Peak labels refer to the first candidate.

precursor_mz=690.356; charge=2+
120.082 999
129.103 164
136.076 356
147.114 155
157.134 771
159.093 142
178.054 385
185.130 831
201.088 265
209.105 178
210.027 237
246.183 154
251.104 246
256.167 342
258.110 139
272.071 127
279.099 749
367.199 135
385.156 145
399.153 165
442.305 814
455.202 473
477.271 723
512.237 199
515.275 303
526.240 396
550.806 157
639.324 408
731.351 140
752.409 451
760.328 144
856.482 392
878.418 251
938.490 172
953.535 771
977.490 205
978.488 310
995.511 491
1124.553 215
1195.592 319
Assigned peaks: y4 = 455.202, y5 +A = 526.240, y6 +L = 639.324, y7 +L = 752.409, y8 +W = 938.490, y9 +G = 995.511, y10 +E = 1124.553, y11 +A = 1195.592, b2 +AL = 185.130, b3 +A = 256.167, y9-NH3 = 978.488, b4-H2O = 367.199, a2 = 157.134, internal AEG = 258.110, immonium W = 159.093
Sequences that fit: {"ALAEGWLLAHANN": 0.99}
Mods: none; Elemental formula: C62H94N18O18; Calculated monoisotopic mass: 1378.6993 Da; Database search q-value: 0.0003; Protein: Similar to ResB-like c-type cytochrome synthesis protein (resB, Q1PZJ2); Taxon: Kuenenia stuttgartiensis; Cleavage: one end was not made by the enzyme

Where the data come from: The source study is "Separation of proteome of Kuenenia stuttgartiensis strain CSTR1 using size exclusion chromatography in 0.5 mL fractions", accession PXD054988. Sample source (organism): Candidatus Kuenenia stuttgartensis. The digestion used trypsin. Recorded with HCD fragmentation (instrument: Orbitrap Fusion).